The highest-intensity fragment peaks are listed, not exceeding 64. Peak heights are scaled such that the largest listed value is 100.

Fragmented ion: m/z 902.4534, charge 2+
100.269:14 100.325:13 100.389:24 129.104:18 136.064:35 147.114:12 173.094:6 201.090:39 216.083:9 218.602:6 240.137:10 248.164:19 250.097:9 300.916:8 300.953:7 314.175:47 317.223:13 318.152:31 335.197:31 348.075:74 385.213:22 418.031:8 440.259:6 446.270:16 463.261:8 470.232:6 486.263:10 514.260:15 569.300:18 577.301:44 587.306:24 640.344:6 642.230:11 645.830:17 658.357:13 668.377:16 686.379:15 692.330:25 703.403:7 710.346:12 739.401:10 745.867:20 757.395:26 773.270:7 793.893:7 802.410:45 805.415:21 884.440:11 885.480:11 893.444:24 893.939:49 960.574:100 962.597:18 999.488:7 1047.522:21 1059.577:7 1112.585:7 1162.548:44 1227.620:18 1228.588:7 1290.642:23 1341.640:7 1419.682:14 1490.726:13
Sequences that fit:
1. AELAEKDNQLDNQSTK, very strong
Modifications: none | Theoretical neutral mass: 1802.8646 Da | Intensity explained: 50% | Cleavages seen: 13 of 15 | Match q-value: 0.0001
Fragment assignments:
100.269 14 ?
100.325 13 ?
100.389 24 ?
129.104 18 y1-H2O
136.064 35 ?
147.114 12 y1
173.094 6 a2
201.090 39 b2
216.083 9 ?
218.602 6 ?
240.137 10 ?
248.164 19 y2
250.097 9 ?
300.916 8 ?
300.953 7 ?
314.175 47 b3
317.223 13 ?
318.152 31 ?
335.197 31 y3
348.075 74 ?
385.213 22 b4
418.031 8 ?
440.259 6 ?
446.270 16 ?
463.261 8 y4
470.232 6 ?
486.263 10 a5
514.260 15 b5
569.300 18 ?
577.301 44 y5
587.306 24 ?
640.344 6 ?
642.230 11 ?
645.830 17 y11++
658.357 13 ?
668.377 16 ?
686.379 15 ?
692.330 25 y6
703.403 7 ?
710.346 12 y12++
739.401 10 ?
745.867 20 y13++
757.395 26 ?
773.270 7 ?
793.893 7 y14-NH3++
802.410 45 y14++
805.415 21 y7
884.440 11 ?
885.480 11 ?
893.444 24 precursor-H2O++
893.939 49 precursor-NH3++
960.574 100 ?
962.597 18 ?
999.488 7 b9
1047.522 21 y9
1059.577 7 ?
1112.585 7 ?
1162.548 44 y10
1227.620 18 ?
1228.588 7 ?
1290.642 23 y11
1341.640 7 b12
1419.682 14 y12
1490.726 13 y13

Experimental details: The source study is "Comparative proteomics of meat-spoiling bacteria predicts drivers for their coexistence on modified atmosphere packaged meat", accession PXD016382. Conditions of this sample: material: bacterial cells; medium: meat simulation medium; time: exponential growth phase. The digestion used trypsin. Spectra were acquired by HCD fragmentation; the instrument was Q Exactive HF-X.